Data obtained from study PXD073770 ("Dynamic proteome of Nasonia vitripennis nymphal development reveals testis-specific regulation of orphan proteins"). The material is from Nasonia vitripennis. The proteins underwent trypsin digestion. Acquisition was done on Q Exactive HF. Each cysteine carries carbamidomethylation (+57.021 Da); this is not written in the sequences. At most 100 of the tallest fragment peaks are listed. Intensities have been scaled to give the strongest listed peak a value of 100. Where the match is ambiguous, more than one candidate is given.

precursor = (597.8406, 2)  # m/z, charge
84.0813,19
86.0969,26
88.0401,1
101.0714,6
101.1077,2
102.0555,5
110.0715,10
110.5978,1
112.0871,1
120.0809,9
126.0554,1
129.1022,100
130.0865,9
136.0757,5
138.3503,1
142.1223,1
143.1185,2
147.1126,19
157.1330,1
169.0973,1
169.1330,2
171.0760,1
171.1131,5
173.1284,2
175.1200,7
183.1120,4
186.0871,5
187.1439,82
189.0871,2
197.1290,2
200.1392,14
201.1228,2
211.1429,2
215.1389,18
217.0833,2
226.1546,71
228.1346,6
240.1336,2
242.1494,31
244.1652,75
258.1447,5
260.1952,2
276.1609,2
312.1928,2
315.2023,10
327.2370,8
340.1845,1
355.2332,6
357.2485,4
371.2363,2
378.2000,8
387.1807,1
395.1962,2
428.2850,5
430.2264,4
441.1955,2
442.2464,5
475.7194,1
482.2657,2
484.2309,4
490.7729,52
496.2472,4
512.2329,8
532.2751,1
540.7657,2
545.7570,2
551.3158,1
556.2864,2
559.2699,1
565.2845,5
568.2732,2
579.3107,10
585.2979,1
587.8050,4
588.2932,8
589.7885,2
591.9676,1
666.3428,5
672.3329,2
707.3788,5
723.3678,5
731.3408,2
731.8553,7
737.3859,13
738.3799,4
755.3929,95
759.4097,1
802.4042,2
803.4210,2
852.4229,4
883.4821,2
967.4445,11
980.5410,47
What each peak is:
147.1126,y_1 +K
244.1652,y_2 +P
315.2023,y_3 +A
430.2264,y_4 +D
559.2699,y_5 +E
755.3929,y_7 +PV
378.2000,y_7^2
883.4821,y_8 +K
442.2464,y_8^2
980.5410,y_9 +P
490.7729,y_9^2
215.1389,b_2 +TI
312.1928,b_3 +P
129.1022,y_1-H2O
130.0865,y_1-NH3
226.1546,y_2-H2O
737.3859,y_7-H2O
197.1290,b_2-H2O
187.1439,a_2
169.0973,internal AP
211.1429,internal IP
441.1955,internal PVED
512.2329,internal PVEDA
551.3158,internal PKPVE
666.3428,internal PKPVED
84.0813,imm K-NH3
86.0969,imm L/I
88.0401,imm D
101.1077,imm K
102.0555,imm E
Rank 1: TIPKPVEDAPK (very strong)
Modifications: none; Explained intensity: 73%; Cleavages seen: 8 of 10; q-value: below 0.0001; Protein: transketolase (100115215, A0A7M7G1J0); Protein positions: 290-300; Organism: Nasonia vitripennis; Neutral mass: 1193.667 Da; Residues the ladder does not order: T1-I2, P5-V6